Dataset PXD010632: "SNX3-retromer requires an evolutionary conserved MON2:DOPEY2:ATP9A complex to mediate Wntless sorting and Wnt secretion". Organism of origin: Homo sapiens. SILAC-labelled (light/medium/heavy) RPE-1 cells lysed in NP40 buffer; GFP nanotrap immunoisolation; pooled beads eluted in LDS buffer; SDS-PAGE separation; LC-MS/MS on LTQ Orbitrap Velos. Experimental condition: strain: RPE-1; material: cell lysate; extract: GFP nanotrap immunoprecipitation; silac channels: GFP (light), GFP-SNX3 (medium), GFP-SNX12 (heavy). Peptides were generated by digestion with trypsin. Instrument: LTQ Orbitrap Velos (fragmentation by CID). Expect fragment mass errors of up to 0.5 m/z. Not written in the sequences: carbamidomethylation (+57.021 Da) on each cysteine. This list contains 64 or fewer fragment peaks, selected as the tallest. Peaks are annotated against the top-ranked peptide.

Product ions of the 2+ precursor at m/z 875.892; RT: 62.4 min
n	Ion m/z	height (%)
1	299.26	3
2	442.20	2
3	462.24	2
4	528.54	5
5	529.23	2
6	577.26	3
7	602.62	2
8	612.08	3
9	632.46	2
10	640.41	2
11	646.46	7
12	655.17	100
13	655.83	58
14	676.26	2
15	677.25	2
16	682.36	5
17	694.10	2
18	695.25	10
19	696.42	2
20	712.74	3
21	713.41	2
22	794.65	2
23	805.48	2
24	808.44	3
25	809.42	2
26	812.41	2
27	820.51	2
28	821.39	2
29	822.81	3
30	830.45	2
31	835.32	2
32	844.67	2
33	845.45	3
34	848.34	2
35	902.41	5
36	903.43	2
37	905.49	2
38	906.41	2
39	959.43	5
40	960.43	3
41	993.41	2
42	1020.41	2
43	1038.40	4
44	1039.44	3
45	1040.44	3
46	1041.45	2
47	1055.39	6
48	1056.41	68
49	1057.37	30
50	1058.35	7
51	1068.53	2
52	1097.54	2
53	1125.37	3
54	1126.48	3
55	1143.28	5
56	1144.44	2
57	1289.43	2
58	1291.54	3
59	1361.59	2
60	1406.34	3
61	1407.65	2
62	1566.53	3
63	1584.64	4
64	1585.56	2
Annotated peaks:
m/z 462.24: y4
m/z 682.36: y6 +GY
m/z 845.45: y7 +Y
m/z 902.41: y8 +G
m/z 959.43: y9 +G
m/z 1056.41: y10 +P
m/z 655.17: y12^2+ +SR[Label:13C(6)15N(4)]
m/z 712.74: y13^2+ +D
m/z 442.20: b3 +YYD
m/z 529.23: b4 +S
m/z 695.25: b5 +R[Label:13C(6)15N(4)]
m/z 906.41: b8 +PGG
m/z 1126.48: b10 +YG
m/z 1566.53: b14
m/z 1291.54: y12-18
m/z 1407.65: y13-17
m/z 677.25: b5-18
m/z 299.26: a2
m/z 696.42: b5 13C
m/z 903.43: y8 13C
m/z 960.43: y9 13C
m/z 1057.37: y10 13C
ID: YYDSR[Label:13C(6)15N(4)]PGGYGYGYGR[Label:13C(6)15N(4)] (99%)
Molecular formula: C67[13C]12H103N13[15N]8O24 | Share of listed intensity explained: 60% | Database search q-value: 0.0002 | Protein: RNA-binding protein 3 (RBM3, P98179) | Location: 117-131